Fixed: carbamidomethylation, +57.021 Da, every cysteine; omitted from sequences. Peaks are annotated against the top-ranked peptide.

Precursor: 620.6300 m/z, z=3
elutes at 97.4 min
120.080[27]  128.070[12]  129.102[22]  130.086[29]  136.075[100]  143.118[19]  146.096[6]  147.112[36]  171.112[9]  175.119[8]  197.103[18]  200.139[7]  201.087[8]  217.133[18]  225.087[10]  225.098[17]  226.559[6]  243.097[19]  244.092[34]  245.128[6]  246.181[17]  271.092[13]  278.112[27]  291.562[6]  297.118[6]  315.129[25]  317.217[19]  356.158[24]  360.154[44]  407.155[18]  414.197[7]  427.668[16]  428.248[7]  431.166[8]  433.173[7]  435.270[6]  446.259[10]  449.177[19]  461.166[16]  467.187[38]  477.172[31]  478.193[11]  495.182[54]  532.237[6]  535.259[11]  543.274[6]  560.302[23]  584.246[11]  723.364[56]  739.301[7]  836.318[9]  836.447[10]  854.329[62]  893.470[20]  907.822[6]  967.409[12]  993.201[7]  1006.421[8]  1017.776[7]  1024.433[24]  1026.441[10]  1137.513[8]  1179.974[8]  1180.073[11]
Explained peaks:
* 147.112 = y1 +K
* 246.181 = y2 +V
* 317.217 = y3 +A
* 446.259 = y4 +E
* 560.302 = y5 +N
* 723.364 = y6 +Y
* 836.447 = y7 +L
* 893.470 = y8 +G
* 271.092 = b2 +[+26.0157]-ED
* 495.182 = b4 +SH
* 739.301 = b6 +PF
* 854.329 = b7 +D
* 427.668 = b7^2+
* 967.409 = b8 +L
* 1024.433 = b9 +G
* 1137.513 = b10 +L
* 129.102 = y1-H2O
* 130.086 = y1-NH3
* 428.248 = y4-H2O
* 543.274 = y5-NH3
* 477.172 = b4-H2O
* 836.318 = b7-H2O
* 1006.421 = b9-H2O
* 128.070 = a1
* 243.097 = a2
* 467.187 = a4
* 143.118 = int. LG-CO
* 171.112 = int. LG
* 197.103 = int. SH-CO
* 201.087 = int. EA
* 217.133 = int. PF-CO
* 225.098 = int. SH
* 244.092 = int. NE
* 245.128 = int. PF
* 278.112 = int. YN
* 297.118 = int. NEA-H2O
* 315.129 = int. NEA
* 360.154 = int. PFD
* 407.155 = int. YNE
* 414.197 = int. NEAV
* 478.193 = int. YNEA
* 120.080 = imm. F
* 136.075 = imm. Y
Candidate sequences: {"[+26.0157]-EDSHPFDLGLYNEAVK": "high, 90%"}
Theoretical neutral mass: 1858.8737 Da | Precursor mass error: -3.0 ppm | Bond coverage: 12 of 15

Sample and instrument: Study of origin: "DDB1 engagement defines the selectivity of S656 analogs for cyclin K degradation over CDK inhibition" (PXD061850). Species of origin: Homo sapiens. Recorded for this sample: strain: OCI-AML5; material: cells. Digest: trypsin. Data were collected with HCD fragmentation on Q Exactive HF.